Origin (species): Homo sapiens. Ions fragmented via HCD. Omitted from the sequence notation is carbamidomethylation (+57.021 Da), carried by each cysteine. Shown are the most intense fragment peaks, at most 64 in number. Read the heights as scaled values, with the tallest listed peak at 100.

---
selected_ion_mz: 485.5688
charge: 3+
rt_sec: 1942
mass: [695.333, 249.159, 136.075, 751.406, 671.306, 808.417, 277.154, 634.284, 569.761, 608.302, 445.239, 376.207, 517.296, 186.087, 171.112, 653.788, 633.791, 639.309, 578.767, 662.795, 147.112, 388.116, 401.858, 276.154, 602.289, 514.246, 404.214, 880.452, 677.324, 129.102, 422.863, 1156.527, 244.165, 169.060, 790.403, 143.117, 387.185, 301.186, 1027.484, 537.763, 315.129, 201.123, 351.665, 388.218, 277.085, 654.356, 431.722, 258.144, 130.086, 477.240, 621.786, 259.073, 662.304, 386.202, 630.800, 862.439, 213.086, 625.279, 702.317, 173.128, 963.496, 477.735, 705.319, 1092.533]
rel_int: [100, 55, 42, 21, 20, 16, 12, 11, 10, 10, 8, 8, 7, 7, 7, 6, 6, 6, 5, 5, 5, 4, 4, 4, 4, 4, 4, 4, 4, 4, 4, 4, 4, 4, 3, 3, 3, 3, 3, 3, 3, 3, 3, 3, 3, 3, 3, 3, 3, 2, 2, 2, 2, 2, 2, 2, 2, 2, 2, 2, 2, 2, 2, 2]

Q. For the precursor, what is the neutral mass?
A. Neutral mass: 1453.685 Da; formula: (m/z − 1.00728) × 3.

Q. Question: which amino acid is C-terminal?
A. K (lysine).

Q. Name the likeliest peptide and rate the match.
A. LGQEM(+15.99)EPHLQEK (0.99)

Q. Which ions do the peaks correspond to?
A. [(147.11, "y(1)"), (276.15, "y(2)"), (404.21, "y(3)"), (517.30, "y(4)"), (654.36, "y(5)"), (751.41, "y(6)"), (376.21, "y(6)^2"), (880.45, "y(7)"), (1027.48, "y(8)"), (514.25, "y(8)^2"), (1156.53, "y(9)"), (578.77, "y(9)^2"), (671.31, "y(11)^2"), (171.11, "b(2)"), (129.10, "y(1)-H2O"), (130.09, "y(1)-NH3"), (258.14, "y(2)-H2O"), (386.20, "y(3)-H2O"), (387.19, "y(3)-NH3"), (862.44, "y(7)-H2O"), (431.72, "y(7)-H2O^2"), (1092.53, "y(9)-CH4SO"), (569.76, "y(9)-H2O^2"), (633.79, "y(10)-H2O^2"), (634.28, "y(10)-NH3^2"), (639.31, "y(11)-CH4SO^2"), (662.30, "y(11)-H2O^2"), (662.80, "y(11)-NH3^2"), (143.12, "a(2)"), (315.13, "internal GQE")]
Apparently also in the isolation window: YLSYGSGPK/2 at m/z 486.24, with y(2) 244.17, b(2) 277.15, y(3) 301.19, y(4) 388.22, y(5) 445.24, y(6) 608.30, y(7) 695.33, y(8) 808.42